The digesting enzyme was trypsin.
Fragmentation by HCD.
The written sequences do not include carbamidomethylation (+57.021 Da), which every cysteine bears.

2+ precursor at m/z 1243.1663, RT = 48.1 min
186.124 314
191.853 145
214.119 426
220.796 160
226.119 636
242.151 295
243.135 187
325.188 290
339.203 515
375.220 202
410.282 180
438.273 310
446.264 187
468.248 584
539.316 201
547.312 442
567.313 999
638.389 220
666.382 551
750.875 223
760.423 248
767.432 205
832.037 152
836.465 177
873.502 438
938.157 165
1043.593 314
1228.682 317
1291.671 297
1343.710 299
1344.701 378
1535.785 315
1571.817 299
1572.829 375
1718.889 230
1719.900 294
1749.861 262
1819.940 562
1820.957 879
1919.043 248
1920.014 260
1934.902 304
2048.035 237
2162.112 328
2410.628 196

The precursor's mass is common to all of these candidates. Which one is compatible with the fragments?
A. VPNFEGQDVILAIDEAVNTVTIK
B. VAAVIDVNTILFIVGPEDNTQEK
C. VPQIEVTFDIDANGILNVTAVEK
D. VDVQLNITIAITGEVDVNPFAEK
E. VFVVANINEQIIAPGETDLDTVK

(C)

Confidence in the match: 99%
Identified fragments: y3 = 375.22 | y4 = 446.26 | y5 = 547.31 | y7 = 760.42 | y8 = 873.50 | y10 = 1043.59 | y12 = 1228.68 | y13 = 1343.71 | y15 = 1571.82 | y16 = 1718.89 | y17 = 1819.94 | y18 = 1919.04 | y19 = 2048.04 | b3 = 325.19 | b4 = 438.27 | b5 = 567.31 | b6 = 666.38 | b7 = 767.43 | a5 = 539.32 | a6 = 638.39 | int NV-CO = 186.12 | int NV = 214.12 | int PQ = 226.12 | int QI = 242.15 | int IE = 243.14 | int PQI = 339.20 | int PQIE = 468.25 | y15 M+1 = 1572.83 | y16 M+1 = 1719.90 | y17 M+1 = 1820.96